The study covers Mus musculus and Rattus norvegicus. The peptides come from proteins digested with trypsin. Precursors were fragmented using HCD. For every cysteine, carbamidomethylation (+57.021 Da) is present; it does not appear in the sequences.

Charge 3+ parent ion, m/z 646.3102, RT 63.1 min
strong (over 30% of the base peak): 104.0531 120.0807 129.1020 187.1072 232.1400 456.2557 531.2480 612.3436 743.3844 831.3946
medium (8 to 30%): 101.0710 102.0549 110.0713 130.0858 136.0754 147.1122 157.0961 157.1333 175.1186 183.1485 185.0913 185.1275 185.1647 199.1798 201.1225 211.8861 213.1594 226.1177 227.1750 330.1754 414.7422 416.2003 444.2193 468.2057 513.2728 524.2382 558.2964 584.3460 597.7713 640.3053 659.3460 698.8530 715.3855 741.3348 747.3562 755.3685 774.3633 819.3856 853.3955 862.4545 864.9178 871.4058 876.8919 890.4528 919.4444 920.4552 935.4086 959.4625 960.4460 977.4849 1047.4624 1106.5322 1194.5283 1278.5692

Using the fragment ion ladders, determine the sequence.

Precursor m/z 646.3102 at 3+ works out to 1935.909 Da neutral mass.

y ions: C-terminus first, starting mass water plus a proton (19.018):
y1 175.1186: +156.1008 = R
y2 232.1400: +57.0214 = G
y4 444.2193: +212.0793 = possibly D + P (order not shown)
y5 531.2480: +87.0287 = S
y6 659.3460: +128.0980 = K
y7 774.3633: +115.0173 = D
y8 831.3946: +57.0313 = G
y9 960.4460: +129.0514 = E
y10 1047.4624: +87.0164 = S
y11 1194.5283: +147.0659 = F
Mass difference, last y ion to MH+: 742.39 = an unread stretch

Stepping through the b ions from the N-terminus, beginning from a proton (1.007):
b ion 456.2557: +455.2484 = an unread stretch
b ion 513.2728: +57.0171 = G
b ion 612.3436: +99.0708 = V
b ion 743.3844: +131.0408 = M
b ion 890.4528: +147.0684 = F
b ion 977.4849: +87.0321 = S
b ion 1106.5322: +129.0473 = E
b ion 1278.5692: +172.0370 = possibly D + G (order not shown)

These steps get as far as <455.2484>GVMFSEGDKS<212.0793>GR, leaving the gaps open.

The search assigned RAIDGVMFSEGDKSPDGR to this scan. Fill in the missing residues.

455.2484 = RAID (calculated 455.249)
212.0793 = PD (calculated 212.080)
Calculated mass 1935.911 Da; observed 1935.909 Da.

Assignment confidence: 99%
Identified fragments:
* 232.1400 = y2
* 120.0807 = imm(F)
* 129.1020 = int. GV-CO
* 743.3844 = b7
* 612.3436 = b6
* 531.2480 = y5
* 831.3946 = y8
* 104.0531 = imm(M)
* 456.2557 = b4
* 444.2193 = y4
* 1047.4624 = y10
* 157.1333 = int. AI-CO
* 853.3955 = b16++
* 175.1186 = y1
* 659.3460 = y6
* 890.4528 = b8
* 1106.5322 = b10
* 960.4460 = y9
* 102.0549 = imm(E)
* 640.3053 = prec-H2O+++
* 524.2382 = y10++
* 1278.5692 = b12
* 862.4545 = a8
* 977.4849 = b9
* 741.3348 = y14++
* 513.2728 = b5
* 185.1275 = int. AI
* 597.7713 = y11++
* 185.0913 = int. SP
* 774.3633 = y7
* 330.1754 = y6++
* 747.3562 = b14++
* 715.3855 = a7
* 1194.5283 = y11
* 157.0961 = int. GV
* 416.2003 = y8++
* 584.3460 = a6